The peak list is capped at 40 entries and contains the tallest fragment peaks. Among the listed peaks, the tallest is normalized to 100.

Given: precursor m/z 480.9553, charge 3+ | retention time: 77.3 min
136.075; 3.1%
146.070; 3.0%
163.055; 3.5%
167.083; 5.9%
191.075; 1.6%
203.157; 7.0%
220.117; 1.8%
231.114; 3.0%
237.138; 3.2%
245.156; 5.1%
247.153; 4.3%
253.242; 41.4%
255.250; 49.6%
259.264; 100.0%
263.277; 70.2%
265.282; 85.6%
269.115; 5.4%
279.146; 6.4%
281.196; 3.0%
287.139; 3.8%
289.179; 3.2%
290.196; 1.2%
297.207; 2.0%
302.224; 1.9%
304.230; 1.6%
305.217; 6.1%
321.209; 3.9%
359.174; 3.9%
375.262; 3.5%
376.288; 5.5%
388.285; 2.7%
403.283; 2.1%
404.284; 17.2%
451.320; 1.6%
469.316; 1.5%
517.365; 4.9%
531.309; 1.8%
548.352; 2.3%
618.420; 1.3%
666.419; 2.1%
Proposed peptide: [+304.2071]-VLEETNK[+304.2071] (prob. 90%)
Modified residues: a TMTpro tag on the N-terminus and a TMTpro tag on K7
Molecular formula: C51[13C]14H111N11[15N]4O20
Theoretical neutral mass: 1439.8481 Da
Share of listed intensity explained: 8%
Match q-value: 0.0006
Neutral mass: 1439.844 Da
Order taken from the database: T5-N6
Fragment matches:
m/z 404.284: b1
m/z 305.217: cleaved tag
m/z 376.288: a1
m/z 517.365: b2
m/z 666.419: y3
m/z 451.320: y1
m/z 618.420: a3

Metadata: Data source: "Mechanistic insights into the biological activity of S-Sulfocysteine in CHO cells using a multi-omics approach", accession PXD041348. The origin of the sample is Cricetulus griseus. Cell pellets lysed in RIPA, reduced/alkylated, on-bead trypsin digestion (KingFisher), TMTpro 16plex labeling, mixed, high-pH reversed-phase fractionation; nanoLC on Aurora C18 column with timsTOF Pro in DDA-PASEF positive mode. Sample conditions: run type: fraction series; strain: CHO-K1 GS; material: cells; extract: tryptic peptides, high pH reversed-phase fraction; fraction: fraction 2. Proteins were cut into peptides with trypsin. The instrument in this experiment was timsTOF Pro.